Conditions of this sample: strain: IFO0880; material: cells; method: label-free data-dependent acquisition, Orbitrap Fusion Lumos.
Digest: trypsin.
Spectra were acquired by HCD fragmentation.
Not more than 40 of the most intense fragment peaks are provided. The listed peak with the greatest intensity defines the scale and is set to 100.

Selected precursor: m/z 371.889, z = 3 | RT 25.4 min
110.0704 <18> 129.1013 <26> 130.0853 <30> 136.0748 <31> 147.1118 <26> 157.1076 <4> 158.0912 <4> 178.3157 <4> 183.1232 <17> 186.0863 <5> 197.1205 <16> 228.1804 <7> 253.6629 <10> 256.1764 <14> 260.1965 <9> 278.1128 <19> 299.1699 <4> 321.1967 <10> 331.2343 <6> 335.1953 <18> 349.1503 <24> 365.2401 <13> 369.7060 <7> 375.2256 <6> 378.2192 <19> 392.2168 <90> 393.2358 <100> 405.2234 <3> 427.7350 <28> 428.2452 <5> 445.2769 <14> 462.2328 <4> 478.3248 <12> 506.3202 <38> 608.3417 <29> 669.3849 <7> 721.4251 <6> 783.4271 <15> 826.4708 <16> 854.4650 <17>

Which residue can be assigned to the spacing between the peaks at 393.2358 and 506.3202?
Gap of 113.0844 observed, consistent with residue mass 113.0841 for leucine or isoleucine (L/I).

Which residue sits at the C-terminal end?
Lysine (K)

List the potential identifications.
#1 RVHIYNAIK: secure

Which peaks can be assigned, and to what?
  110.0704 imm H
  129.1013 y1-H2O+
  130.0853 y1-NH3+
  136.0748 imm Y
  147.1118 y1+
  158.0912 int. NA-CO
  186.0863 int. NA
  197.1205 b3++
  228.1804 a2+
  253.6629 b4++
  256.1764 b2+
  260.1965 y2+
  278.1128 int. YN
  299.1699 int. NAI
  331.2343 y3+
  335.1953 b5++
  349.1503 int. YNA
  365.2401 a3+
  375.2256 b3-H2O+
  392.2168 b6++
  393.2358 b3+
  427.7350 b7++
  445.2769 y4+
  462.2328 int. IYNA
  478.3248 a4+
  506.3202 b4+
  608.3417 y5+
  669.3849 b5+
  721.4251 y6+
  783.4271 b6+
  826.4708 a7+
  854.4650 b7+

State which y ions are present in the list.
y1, y2, y3, y4, y5 and y6.

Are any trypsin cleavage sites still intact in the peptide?
1 missed: after R1.

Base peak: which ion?
Identity of m/z 393.2358: b3+ - the first 3 residues (RVH), charge 1+.

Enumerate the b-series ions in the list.
b2, b3, b4, b5, b6 and b7.